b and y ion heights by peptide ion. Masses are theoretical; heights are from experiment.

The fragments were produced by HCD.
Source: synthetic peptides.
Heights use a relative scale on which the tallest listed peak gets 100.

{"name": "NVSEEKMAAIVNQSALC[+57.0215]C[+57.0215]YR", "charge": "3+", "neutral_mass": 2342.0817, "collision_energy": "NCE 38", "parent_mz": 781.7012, "mz_array": [175.119,214.119,338.182,430.193,498.213,559.236,658.244,687.331,771.328,818.371,842.365,889.408,929.397,960.445,1057.455,1073.530,1171.498,1270.567], "intensity_array": [44,48,18,4,26,6,70,6,56,17,67,17,100,39,27,18,42,13], "annotation": ["y1","b2","y2","b4","y3","b5","y4","b6","y5","b7","y6","b8","y7","b9","y8","b10","y9","y10"]}

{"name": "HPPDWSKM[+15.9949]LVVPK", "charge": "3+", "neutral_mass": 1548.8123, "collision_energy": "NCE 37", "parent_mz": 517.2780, "mz_array": [147.113,235.119,244.166,343.234,442.302,447.199,459.278,554.766,555.386,604.300,633.278,658.358,702.422,706.884,720.310,848.405], "intensity_array": [65,29,100,9,2,6,2,7,2,5,4,4,3,5,8,9], "annotation": ["y1","b2","y2","y3","y4","b4","y8++","b9++","y5","b10++","b5","y11++","y6","y12++","b6","b7"]}

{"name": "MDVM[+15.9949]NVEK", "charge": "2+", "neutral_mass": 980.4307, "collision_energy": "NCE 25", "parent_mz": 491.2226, "mz_array": [147.113,247.075,276.155,346.143,368.189,375.224,425.702,489.267,493.179,607.221,636.302,706.290,735.371,835.332,850.398], "intensity_array": [14,52,10,9,18,3,3,15,4,2,38,4,64,3,100], "annotation": ["y1","b2","y2","b3","y6++","y3","y7++","y4","b4","b5","y5","b6","y6","b7","y7"]}

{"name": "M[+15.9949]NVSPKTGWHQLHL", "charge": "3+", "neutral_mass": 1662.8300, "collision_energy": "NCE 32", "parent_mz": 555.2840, "mz_array": [132.102,262.086,269.161,324.185,361.154,382.245,448.186,496.259,510.303,560.307,608.833,641.803,647.362,652.349,698.346,701.883,833.442,890.463,991.511], "intensity_array": [23,64,92,8,46,9,6,25,10,28,71,8,46,100,6,26,7,24,44], "annotation": ["y1","b2","y2","y5++","b3","y3","b4","y8++","y4","y9++","y10++","b11++","y5","y11++","b12++","y12++","y6","y7","y8"]}

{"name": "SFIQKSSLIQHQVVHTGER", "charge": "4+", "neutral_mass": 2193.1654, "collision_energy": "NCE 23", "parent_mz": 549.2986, "mz_array": [175.119,235.108,300.148,354.853,435.234,446.250,462.231,463.246,476.250,530.950,531.776,573.648,578.321,599.290,616.334,635.351,652.347,654.029,674.025,748.915,795.921,798.449,859.968,891.493], "intensity_array": [7,21,5,6,6,4,14,9,6,12,32,20,14,6,22,10,11,100,8,6,6,10,5,9], "annotation": ["y1","b2","y5++","y9+++","y11+++","b8++","y4","y8++","b4","y14+++","y9++","y15+++","b15+++","y5","y16+++","b11++","y11++","y17+++","b18+++","b13++","y14++","b14++","y15++","b8"]}

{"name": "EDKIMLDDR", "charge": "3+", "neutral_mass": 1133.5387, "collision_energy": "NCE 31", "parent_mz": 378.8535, "mz_array": [175.119,290.146,373.172,405.173,486.256,518.257,617.296,649.297,762.381], "intensity_array": [60,100,4,89,4,51,2,13,6], "annotation": ["y1","y2","b3","y3","b4","y4","b5","y5","y6"]}